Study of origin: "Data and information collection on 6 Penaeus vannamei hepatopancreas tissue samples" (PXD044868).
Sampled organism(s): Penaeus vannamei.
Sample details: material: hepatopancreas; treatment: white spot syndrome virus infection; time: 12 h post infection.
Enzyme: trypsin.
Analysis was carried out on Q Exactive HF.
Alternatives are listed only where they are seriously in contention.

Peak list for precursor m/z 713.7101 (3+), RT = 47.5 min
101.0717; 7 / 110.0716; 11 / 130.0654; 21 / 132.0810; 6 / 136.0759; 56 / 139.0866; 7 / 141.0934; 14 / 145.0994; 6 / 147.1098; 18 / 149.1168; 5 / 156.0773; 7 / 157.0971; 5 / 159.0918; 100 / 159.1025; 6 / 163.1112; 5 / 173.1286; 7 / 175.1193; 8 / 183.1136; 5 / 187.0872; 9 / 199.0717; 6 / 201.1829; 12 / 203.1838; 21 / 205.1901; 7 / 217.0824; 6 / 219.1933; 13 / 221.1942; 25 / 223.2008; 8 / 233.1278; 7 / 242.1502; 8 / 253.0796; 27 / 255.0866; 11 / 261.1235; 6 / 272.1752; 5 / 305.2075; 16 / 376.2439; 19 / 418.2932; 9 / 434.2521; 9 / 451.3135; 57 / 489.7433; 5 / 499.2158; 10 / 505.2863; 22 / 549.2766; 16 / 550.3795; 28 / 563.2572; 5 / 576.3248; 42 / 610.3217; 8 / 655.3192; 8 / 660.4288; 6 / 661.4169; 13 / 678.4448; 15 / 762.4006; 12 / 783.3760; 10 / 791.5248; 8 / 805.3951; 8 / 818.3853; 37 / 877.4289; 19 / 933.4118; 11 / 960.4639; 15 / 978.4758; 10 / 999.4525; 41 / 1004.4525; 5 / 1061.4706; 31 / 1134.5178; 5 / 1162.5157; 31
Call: [+304.2054]-EDYATDYWLQVK[+304.2054]
Posterior probability: 99%
Not ruled out: -
Precursor error: -2.8 ppm
Organism: Penaeus vannamei
Cleavage: one end was not made by the enzyme
What each peak is:
101.0717; 7 = immonium Q / 110.0716; 11 = ? / 130.0654; 21 = ? / 132.0810; 6 = ? / 136.0759; 56 = immonium Y / 139.0866; 7 = ? / 141.0934; 14 = ? / 145.0994; 6 = ? / 147.1098; 18 = ? / 149.1168; 5 = ? / 156.0773; 7 = ? / 157.0971; 5 = ? / 159.0918; 100 = immonium W / 159.1025; 6 = ? / 163.1112; 5 = ? / 173.1286; 7 = ? / 175.1193; 8 = ? / 183.1136; 5 = ? / 187.0872; 9 = ? / 199.0717; 6 = ? / 201.1829; 12 = ? / 203.1838; 21 = ? / 205.1901; 7 = ? / 217.0824; 6 = ? / 219.1933; 13 = ? / 221.1942; 25 = ? / 223.2008; 8 = ? / 233.1278; 7 = ? / 242.1502; 8 = ? / 253.0796; 27 = ? / 255.0866; 11 = ? / 261.1235; 6 = ? / 272.1752; 5 = ? / 305.2075; 16 = ? / 376.2439; 19 = ? / 418.2932; 9 = ? / 434.2521; 9 = b1 / 451.3135; 57 = y1 / 489.7433; 5 = ? / 499.2158; 10 = ? / 505.2863; 22 = ? / 549.2766; 16 = b2 / 550.3795; 28 = y2 / 563.2572; 5 = ? / 576.3248; 42 = ? / 610.3217; 8 = ? / 655.3192; 8 = ? / 660.4288; 6 = y3-H2O / 661.4169; 13 = y3-NH3 / 678.4448; 15 = y3 / 762.4006; 12 = ? / 783.3760; 10 = b4 / 791.5248; 8 = y4 / 805.3951; 8 = ? / 818.3853; 37 = ? / 877.4289; 19 = ? / 933.4118; 11 = ? / 960.4639; 15 = ? / 978.4758; 10 = ? / 999.4525; 41 = b6 / 1004.4525; 5 = ? / 1061.4706; 31 = ? / 1134.5178; 5 = a7 / 1162.5157; 31 = b7